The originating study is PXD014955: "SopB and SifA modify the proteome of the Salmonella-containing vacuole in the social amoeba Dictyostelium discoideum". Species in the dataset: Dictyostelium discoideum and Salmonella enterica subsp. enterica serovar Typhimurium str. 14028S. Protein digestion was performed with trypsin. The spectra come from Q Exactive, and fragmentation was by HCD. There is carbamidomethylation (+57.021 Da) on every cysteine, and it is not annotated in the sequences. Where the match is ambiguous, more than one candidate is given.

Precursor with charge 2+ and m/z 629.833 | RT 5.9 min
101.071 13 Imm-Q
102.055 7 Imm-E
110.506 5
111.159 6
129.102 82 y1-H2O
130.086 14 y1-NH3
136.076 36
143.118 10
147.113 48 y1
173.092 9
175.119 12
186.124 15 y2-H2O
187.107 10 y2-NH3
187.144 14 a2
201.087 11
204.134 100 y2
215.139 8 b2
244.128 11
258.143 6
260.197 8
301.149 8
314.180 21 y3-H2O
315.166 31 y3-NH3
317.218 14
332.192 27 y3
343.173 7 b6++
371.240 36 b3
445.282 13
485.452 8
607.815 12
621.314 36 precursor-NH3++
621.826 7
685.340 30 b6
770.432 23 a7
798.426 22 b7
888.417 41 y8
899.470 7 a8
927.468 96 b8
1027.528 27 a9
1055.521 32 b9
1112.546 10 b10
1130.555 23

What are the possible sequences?
TLRPGCIEQGK - firm, 99%

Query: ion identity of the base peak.
The identity of the m/z 204.134 peak is y2: the last 2 residues (GK), charge 1+.